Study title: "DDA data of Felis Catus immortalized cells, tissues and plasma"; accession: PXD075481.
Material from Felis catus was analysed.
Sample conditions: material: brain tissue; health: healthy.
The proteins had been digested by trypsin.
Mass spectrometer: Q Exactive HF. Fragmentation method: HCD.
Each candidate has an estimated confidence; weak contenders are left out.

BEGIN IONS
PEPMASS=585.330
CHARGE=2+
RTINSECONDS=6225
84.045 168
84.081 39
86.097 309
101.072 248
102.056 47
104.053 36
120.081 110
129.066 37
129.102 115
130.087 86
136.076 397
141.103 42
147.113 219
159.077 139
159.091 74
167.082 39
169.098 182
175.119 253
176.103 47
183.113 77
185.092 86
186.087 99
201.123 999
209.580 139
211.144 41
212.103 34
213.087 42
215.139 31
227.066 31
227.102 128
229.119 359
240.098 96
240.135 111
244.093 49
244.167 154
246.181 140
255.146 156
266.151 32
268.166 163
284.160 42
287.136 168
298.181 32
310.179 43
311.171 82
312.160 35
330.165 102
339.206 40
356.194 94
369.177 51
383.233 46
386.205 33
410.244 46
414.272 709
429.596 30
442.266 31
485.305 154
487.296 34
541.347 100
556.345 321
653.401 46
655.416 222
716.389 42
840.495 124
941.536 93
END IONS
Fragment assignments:
immonium Q-NH3 84.045
immonium K-NH3 84.081
immonium L/I 86.097
immonium Q 101.072
y1-H2O 129.102
y1-NH3 130.087
AP-CO internal 141.103
y1 147.113
TG internal 159.077
AP internal 169.098
GQ internal 186.087
a2 201.123
LT internal 215.139
b2 229.119
AAP internal 240.135
y2 246.181
PAV internal 268.166
TGQ internal 287.136
AAPA internal 311.171
b3-H2O 312.160
b3 330.165
VAAP internal 339.206
GQVA internal 356.194
b4-H2O 369.177
TGQV internal 386.205
y4 414.272
y5 485.305
y6 556.345
y7 655.416
y9 840.495
y10 941.536
Call: DLTGQVAAPAVK (prob. 0.99)
Calculated mass: 1168.6452 Da; Share of listed intensity explained: 69%; Bond coverage: 8 of 11; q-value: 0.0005; Protein match: Microtubule associated protein 1B (MAP1B, A0ABI7Y8G7); Species: Felis catus; Neutral mass: 1168.645 Da; Residues the ladder does not order: D1-L2, G4-Q5, P9-A10